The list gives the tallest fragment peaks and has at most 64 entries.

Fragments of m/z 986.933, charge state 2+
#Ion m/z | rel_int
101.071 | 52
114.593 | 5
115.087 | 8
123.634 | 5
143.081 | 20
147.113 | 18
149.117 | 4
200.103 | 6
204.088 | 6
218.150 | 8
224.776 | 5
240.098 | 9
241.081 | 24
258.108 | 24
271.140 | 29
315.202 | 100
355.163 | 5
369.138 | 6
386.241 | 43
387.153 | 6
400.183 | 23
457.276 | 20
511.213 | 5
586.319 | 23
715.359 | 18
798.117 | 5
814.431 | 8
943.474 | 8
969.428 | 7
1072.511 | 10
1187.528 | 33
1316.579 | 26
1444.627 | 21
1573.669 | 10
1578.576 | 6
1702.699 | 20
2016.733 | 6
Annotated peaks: 147.113 = y1 +K | 218.150 = y2 +A | 315.202 = y3 +P | 386.241 = y4 +A | 457.276 = y5 +A | 586.319 = y6 +E | 715.359 = y7 +E | 814.431 = y8 +V | 943.474 = y9 +E | 1072.511 = y10 +E | 1187.528 = y11 +D | 1316.579 = y12 +E | 1444.627 = y13 +Q | 1573.669 = y14 +E | 1702.699 = y15 +E | 143.081 = b2 +AA | 271.140 = b3 +Q | 400.183 = b4 +E | 511.213 = b5-H2O | 115.087 = a2 | 200.103 = int AQ | 240.098 = int QE-H2O | 258.108 = int QE | 369.138 = int QEE-H2O | 387.153 = int QEE | 101.071 = Q immonium
Sequence: AAQEEQEDEEVEEAAPAK (0.99)
Chemical formula: C80H125N21O37 | Matched intensity: 88% | Cleavages seen: 16 of 17 | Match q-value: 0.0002 | Protein: NAD(P)-binding domain-containing protein (D9Q98_000565, A0A9D4TYC5) | Taxon: Chlorella vulgaris | Measured neutral mass: 1971.851 Da

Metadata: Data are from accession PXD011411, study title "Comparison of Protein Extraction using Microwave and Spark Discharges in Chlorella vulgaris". Sample from Chlorella vulgaris. Recorded for this sample: material: whole cells; treatment: spark discharge; extract: pellet; time: directly processed. The peptides result from digestion with trypsin. Instrument: Q Exactive (fragmentation by HCD).